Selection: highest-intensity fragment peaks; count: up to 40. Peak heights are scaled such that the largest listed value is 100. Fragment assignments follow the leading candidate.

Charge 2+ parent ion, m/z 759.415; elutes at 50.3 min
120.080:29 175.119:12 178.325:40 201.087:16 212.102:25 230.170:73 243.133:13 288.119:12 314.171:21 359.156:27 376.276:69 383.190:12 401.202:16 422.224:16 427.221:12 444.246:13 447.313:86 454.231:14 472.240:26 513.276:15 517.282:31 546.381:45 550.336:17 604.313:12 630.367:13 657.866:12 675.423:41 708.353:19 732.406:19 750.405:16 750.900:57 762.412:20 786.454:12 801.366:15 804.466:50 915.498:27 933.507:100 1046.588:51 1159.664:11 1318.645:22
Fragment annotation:
  376.28 y(1)
  447.31 y(2)
  546.38 y(3)
  675.42 y(4)
  804.47 y(5)
  933.51 y(6)
  1046.59 y(7)
  359.16 b(4)
  472.24 b(5)
  786.45 y(5)-18
  915.50 y(6)-18
  212.10 b(3)-18
  454.23 b(5)-18
  444.25 a(5)
  750.41 precursor-18^2+
  750.90 precursor-17^2+
  201.09 internal AE
  243.13 internal EL
  288.12 internal SAE
  314.17 internal AEL
  401.20 internal SAEL
  230.17 whole tag
Peptide candidates:
  ASAELIEEEVAK(tmt) - confident, 99%
Chemical formula: C63[13C]4H113N14[15N]O24 | Calculated mass: 1516.8187 Da | Explained intensity: 71% | Bond coverage: 8 of 11 | Protein: Histidine--tRNA ligase, cytoplasmic (HARS1, P12081) | Species: Homo sapiens | Order not fixed by the main ion series: A1-E4

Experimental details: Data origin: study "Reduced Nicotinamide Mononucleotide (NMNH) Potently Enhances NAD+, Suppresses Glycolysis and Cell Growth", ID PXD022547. Sample from Homo sapiens. The sample: material: cultured cells. The digestion used trypsin. For these measurements the instrument was Orbitrap Fusion Lumos and fragmentation was done by HCD.